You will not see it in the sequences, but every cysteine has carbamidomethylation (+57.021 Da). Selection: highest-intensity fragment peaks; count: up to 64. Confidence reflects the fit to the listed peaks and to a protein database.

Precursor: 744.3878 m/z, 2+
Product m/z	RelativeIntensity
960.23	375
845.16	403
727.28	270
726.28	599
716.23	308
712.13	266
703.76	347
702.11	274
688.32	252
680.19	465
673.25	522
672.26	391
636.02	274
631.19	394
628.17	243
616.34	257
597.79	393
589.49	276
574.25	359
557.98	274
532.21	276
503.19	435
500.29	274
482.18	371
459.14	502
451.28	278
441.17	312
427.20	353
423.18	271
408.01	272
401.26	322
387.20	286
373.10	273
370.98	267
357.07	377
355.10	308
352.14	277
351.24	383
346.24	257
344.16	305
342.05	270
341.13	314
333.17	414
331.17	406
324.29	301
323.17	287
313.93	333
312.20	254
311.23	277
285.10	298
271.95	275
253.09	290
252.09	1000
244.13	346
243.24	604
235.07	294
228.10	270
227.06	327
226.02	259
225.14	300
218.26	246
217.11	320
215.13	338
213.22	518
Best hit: HNVGFM(ox)VIDQLAK 99%
Elemental formula: C66H106N18O19S
Monoisotopic mass: 1486.7602 Da
Mass error: +0.5 ppm
Matched intensity: 19%
Bond coverage: 8 of 12
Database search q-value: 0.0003
From protein: Peptidyl-tRNA hydrolase (pth, P37470)
Position in protein: 19-31
Species: Bacillus subtilis
Precursor neutral mass: 1486.761 Da
Order not shown by the fragments: H1-N2, F5-M6, L11-K13
Assignments: 252.09 b2 | 459.14 y4 | 331.17 y3 | 351.24 b3 | 574.25 y5 | 344.16 y6^2 | 235.07 b2-NH3 | 323.17 a3 | 702.11 b6 | 408.01 b4

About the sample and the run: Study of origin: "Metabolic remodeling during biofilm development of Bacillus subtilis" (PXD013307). Taxon: Bacillus subtilis subsp. subtilis NCIB 3610 = ATCC 6051 = DSM 10. Proteolytic enzyme: trypsin. Fragmentation technique: HCD. Fragments were measured at unit resolution, so match them within 0.5 m/z.